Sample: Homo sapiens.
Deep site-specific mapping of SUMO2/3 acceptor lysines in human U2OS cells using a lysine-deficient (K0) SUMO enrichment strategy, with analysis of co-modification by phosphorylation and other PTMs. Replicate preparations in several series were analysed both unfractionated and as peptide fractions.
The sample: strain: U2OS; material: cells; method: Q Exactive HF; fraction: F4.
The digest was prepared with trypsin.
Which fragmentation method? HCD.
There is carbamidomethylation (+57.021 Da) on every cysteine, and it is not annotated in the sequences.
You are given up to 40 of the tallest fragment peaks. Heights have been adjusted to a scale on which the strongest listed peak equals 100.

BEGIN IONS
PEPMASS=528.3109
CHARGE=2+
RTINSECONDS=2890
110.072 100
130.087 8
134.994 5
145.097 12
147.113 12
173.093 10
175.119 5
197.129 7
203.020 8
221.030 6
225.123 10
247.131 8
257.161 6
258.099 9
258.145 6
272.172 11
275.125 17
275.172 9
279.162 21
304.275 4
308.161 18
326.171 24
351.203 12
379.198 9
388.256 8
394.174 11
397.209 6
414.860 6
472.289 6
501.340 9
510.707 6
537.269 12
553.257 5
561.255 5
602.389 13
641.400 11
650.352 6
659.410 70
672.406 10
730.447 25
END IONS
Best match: [Gln->pyro-Glu]-QLTAGTLLQK (firm, 99%)
Molecular formula: C47H82N12O15; Monoisotopic mass: 1054.6023 Da; Precursor error: +4.7 ppm; Bonds covered: 8 of 9; Protein: E3 SUMO-protein ligase PIAS3 (PIAS3, Q9Y6X2); Protein's organism: Homo sapiens; Precursor neutral mass: 1054.607 Da; Order taken from the database: Q1-L2
What each peak is: y1-NH3 = 130.087, int(TA-CO) = 145.097, y1 = 147.113, int(TA) = 173.093, a2 = 197.129, b2 = 225.123, y2-H2O = 257.161, y2-NH3 = 258.145, y2 = 275.172, b3-H2O = 308.161, b3 = 326.171, b4-H2O = 379.198, y3 = 388.256, b4 = 397.209, y4 = 501.340, b6-H2O = 537.269, y5 = 602.389, y6-H2O = 641.400, b7-H2O = 650.352, y6 = 659.410, y7 = 730.447